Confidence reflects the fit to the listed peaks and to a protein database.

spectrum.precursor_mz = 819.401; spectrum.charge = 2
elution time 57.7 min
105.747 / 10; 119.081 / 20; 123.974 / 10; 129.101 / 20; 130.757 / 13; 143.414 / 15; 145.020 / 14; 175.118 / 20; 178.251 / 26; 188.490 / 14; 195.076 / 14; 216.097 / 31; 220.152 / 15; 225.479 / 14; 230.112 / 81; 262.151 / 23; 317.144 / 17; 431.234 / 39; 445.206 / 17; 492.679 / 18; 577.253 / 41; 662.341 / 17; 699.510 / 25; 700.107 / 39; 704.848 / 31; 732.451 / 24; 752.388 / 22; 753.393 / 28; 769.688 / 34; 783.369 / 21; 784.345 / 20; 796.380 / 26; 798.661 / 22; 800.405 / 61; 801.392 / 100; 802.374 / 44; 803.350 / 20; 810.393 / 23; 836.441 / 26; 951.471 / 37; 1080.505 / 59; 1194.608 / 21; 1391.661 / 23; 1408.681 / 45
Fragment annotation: 129.101 is y1-H2O, 230.112 is b2, 317.144 is b3, 445.206 is b4, 704.848 is y11^2+, 784.345 is b7-H2O, 802.374 is b7, 810.393 is precursor-H2O^2+, 836.441 is y6, 951.471 is y7, 1080.505 is y8, 1391.661 is y11-NH3, 1408.681 is y11
Suggested sequence: TQSQIEDFKYNHK [99%]
Mods: none; Calculated mass: 1636.7845 Da; Bond coverage: 6 of 12; Precursor neutral mass: 1636.787 Da; Order taken from the database: T1-Q2, F8-K13

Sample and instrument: Enzyme used for proteolysis: trypsin. Peptide fragmentation: HCD.